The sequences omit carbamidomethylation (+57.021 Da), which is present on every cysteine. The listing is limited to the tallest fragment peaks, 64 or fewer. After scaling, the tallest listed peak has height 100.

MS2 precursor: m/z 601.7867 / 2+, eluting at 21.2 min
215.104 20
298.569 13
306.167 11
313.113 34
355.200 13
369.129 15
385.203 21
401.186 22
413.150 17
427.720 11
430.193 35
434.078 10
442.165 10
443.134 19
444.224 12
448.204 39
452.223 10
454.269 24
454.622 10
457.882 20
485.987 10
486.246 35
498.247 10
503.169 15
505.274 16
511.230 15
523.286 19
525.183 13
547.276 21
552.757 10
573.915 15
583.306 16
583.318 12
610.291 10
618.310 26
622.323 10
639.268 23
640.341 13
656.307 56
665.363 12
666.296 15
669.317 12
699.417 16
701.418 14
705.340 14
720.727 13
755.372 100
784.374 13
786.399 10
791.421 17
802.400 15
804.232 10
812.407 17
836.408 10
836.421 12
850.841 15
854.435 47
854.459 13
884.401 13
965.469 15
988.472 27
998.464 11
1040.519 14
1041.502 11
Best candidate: VDWPSAVVEGGS [99%]
Mods: none
Formula: C53H79N13O19
Calculated monoisotopic mass: 1201.5615 Da
Error: -2.2 ppm
Explained intensity: 45%
Cleavages seen: 8 of 11
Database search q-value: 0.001
Marked peaks: y_5 448.20 | y_6 547.28 | y_7 618.31 | y_8 705.34 | y_9 802.40 | y_10 988.47 | b_2 215.10 | b_3 401.19 | b_6 656.31 | b_7 755.37 | b_8 854.44 | b_10 1040.52 | y_5-H2O 430.19 | y_9-H2O 784.37 | b_8-H2O 836.42 | b_9-H2O 965.47 | internal PSAV 355.20 | internal PSAVV 454.27 | internal PSAVVE 583.31

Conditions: Cleaved with trypsin. Mass spectrometer: timsTOF Pro.